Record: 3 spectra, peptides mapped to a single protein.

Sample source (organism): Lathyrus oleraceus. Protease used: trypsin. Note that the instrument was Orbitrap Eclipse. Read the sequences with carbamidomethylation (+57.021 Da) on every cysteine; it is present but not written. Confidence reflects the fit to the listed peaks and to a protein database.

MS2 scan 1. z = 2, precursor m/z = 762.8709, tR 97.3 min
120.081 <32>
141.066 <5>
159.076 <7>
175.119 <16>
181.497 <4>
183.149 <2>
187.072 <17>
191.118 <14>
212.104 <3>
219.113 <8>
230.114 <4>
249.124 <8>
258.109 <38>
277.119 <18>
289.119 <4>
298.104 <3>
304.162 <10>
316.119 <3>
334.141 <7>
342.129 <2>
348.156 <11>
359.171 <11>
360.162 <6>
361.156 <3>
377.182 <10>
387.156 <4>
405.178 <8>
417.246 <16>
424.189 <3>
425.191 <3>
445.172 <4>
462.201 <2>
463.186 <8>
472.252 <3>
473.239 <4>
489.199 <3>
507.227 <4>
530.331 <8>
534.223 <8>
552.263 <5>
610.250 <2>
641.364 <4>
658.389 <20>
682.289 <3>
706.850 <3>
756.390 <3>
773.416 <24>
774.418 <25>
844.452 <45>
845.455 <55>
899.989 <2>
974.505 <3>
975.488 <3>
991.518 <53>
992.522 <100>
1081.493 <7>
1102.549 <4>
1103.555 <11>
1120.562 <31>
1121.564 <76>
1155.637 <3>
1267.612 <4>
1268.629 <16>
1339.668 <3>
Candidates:
- ADAFEFADQILER	0.99
Peak identities: 175.119 is y1 +R, 304.162 is y2 +E, 417.246 is y3 +L, 530.331 is y4 +I, 658.389 is y5 +Q, 773.416 is y6 +D, 844.452 is y7 +A, 991.518 is y8 +F, 1120.562 is y9 +E, 187.072 is b2 +AD, 258.109 is b3 +A, 405.178 is b4 +F, 534.223 is b5 +E, 641.364 is y5-NH3, 756.390 is y6-NH3, 1102.549 is y9-H2O, 159.076 is a2, 230.114 is a3, 377.182 is a4, 191.118 is int AF-CO, 219.113 is int AF, 249.124 is int FE-CO, 277.119 is int FE, 334.141 is int DAF, 348.156 is int AFE, 424.189 is int FEF, 462.201 is int FADQ, 463.186 is int DAFE, 120.081 is immonium F

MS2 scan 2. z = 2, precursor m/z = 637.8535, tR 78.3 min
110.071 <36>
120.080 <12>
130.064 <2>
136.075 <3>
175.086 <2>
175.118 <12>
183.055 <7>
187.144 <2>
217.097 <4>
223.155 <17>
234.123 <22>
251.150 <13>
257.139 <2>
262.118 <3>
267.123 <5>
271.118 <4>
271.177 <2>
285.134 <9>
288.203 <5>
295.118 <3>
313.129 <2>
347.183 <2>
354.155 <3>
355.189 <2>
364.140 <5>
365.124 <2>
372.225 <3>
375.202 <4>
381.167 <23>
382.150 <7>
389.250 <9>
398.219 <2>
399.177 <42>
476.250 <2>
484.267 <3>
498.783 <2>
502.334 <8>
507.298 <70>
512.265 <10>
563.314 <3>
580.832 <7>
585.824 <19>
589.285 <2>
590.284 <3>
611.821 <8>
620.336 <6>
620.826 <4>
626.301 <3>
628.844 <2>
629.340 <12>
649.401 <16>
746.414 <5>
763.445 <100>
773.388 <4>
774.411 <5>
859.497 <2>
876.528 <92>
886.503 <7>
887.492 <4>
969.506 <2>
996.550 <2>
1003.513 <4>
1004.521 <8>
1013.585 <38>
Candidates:
- NFHINFITLR	0.99
Peak identities: 175.118 is y1 +R, 288.203 is y2 +L, 389.250 is y3 +T, 502.334 is y4 +I, 649.401 is y5 +F, 763.445 is y6 +N, 876.528 is y7 +I, 1013.585 is y8 +H, 507.298 is y8(2+), 580.832 is y9(2+) +F, 262.118 is b2 +NF, 399.177 is b3 +H, 512.265 is b4 +I, 626.301 is b5 +N, 271.177 is y2-NH3, 372.225 is y3-NH3, 746.414 is y6-NH3, 859.497 is y7-NH3, 498.783 is y8-NH3(2+), 381.167 is b3-H2O, 382.150 is b3-NH3, 234.123 is a2, 484.267 is a4, 628.844 is parent-H2O(2+), 629.340 is parent-NH3(2+), 223.155 is int HI-CO, 251.150 is int HI, 257.139 is int FH-CO, 285.134 is int FH, 375.202 is int INF, 398.219 is int FHI, 476.250 is int NFIT, 110.071 is immonium H, 120.080 is immonium F

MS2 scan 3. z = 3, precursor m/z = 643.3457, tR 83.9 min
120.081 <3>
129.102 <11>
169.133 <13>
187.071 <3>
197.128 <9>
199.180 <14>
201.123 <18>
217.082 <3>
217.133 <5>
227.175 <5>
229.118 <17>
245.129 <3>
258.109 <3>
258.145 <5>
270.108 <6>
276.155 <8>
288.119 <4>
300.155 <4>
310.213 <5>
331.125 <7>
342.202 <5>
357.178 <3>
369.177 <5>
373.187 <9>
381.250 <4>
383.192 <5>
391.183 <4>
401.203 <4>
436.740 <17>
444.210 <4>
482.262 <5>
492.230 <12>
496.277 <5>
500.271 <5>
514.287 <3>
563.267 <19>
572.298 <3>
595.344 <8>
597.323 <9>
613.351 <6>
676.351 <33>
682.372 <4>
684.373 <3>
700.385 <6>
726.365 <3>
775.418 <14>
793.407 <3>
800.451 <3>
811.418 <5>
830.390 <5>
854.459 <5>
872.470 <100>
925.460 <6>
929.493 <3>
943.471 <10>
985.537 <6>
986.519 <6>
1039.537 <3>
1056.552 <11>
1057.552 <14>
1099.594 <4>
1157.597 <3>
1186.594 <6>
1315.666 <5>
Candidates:
- ILDATVSENLPVLATDEK	0.99
Peak identities: 276.155 is y2 +EK, 391.183 is y3 +D, 492.230 is y4 +T, 563.267 is y5 +A, 676.351 is y6 +L, 775.418 is y7 +V, 872.470 is y8 +P, 436.740 is y8(2+), 1099.594 is y10 +NL, 1315.666 is y12 +SE, 227.175 is b2 +IL, 342.202 is b3 +D, 514.287 is b5 +AT, 613.351 is b6 +V, 700.385 is b7 +S, 943.471 is b9 +EN, 1056.552 is b10 +L, 129.102 is y1-H2O, 258.145 is y2-H2O, 854.459 is y8-H2O, 496.277 is b5-H2O, 595.344 is b6-H2O, 682.372 is b7-H2O, 811.418 is b8-H2O, 925.460 is b9-H2O, 1039.537 is b10-NH3, 199.180 is a2, 169.133 is int PV-CO, 187.071 is int DA, 197.128 is int PV, 201.123 is int TV, 217.082 is int SE, 229.118 is int LD, 270.108 is int DAT-H2O, 288.119 is int DAT, 300.155 is int LDA, 310.213 is int LPV, 331.125 is int SEN, 357.178 is int ENL, 381.250 is int PVLA, 401.203 is int LDAT, 444.210 is int SENL, 597.323 is int PVLATD, 1057.552 is b10 isotope

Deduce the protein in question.
TPM domain-containing protein (KIW84_064017, A0A9D4WBK9, Pisum sativum).

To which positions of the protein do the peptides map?
NFHINFITLR (131-140), ADAFEFADQILER (146-158), ILDATVSENLPVLATDEK (197-214).

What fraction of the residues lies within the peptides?
Coverage by residue: 41 of 289 (14%).